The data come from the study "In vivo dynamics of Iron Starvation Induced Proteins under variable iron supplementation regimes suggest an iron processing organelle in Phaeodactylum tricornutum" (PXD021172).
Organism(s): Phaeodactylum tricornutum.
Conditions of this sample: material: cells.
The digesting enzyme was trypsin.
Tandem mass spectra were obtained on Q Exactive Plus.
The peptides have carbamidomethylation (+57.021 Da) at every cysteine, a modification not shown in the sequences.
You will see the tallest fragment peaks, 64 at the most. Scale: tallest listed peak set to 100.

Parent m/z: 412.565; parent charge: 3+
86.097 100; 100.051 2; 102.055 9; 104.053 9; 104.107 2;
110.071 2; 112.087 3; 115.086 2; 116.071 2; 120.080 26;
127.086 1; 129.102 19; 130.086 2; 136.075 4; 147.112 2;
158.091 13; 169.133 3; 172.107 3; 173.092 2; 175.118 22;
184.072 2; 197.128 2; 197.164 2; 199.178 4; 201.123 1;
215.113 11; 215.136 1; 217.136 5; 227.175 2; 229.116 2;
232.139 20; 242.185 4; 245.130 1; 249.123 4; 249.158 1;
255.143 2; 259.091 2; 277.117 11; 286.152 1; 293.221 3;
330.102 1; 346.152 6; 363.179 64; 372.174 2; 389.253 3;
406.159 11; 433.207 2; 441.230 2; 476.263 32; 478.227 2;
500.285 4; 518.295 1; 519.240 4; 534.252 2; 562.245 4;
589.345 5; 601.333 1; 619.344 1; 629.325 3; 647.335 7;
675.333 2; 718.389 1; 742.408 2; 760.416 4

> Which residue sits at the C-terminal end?
Arginine (R)

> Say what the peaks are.
m/z 175.118: y1
m/z 232.139: y2
m/z 363.179: y3
m/z 476.263: y4
m/z 589.345: y5
m/z 718.389: y6
m/z 242.185: b2
m/z 389.253: b3
m/z 518.295: b4
m/z 647.335: b5
m/z 760.416: b6
m/z 158.091: y1-NH3
m/z 215.113: y2-NH3
m/z 346.152: y3-NH3
m/z 500.285: b4-H2O
m/z 629.325: b5-H2O
m/z 742.408: b6-H2O
m/z 619.344: a5
m/z 199.178: int. LL-CO
m/z 217.136: int. LM-CO
m/z 227.175: int. LL
m/z 245.130: int. LM
m/z 249.123: int. FE-CO
m/z 259.091: int. EE
m/z 277.117: int. FE
m/z 372.174: int. EEL
m/z 406.159: int. FEE
m/z 519.240: int. FEEL
m/z 534.252: int. KFEE
m/z 86.097: L/I immonium
m/z 102.055: E immonium
m/z 104.053: M immonium
m/z 112.087: R-NH3 immonium
m/z 120.080: F immonium

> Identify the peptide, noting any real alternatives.
LKFEELLMGR, probability 98%

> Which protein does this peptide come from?
Acyl-coenzyme A dehydrogenase (PHATRDRAFT_11014, B7FTR6), residues 556 to 565.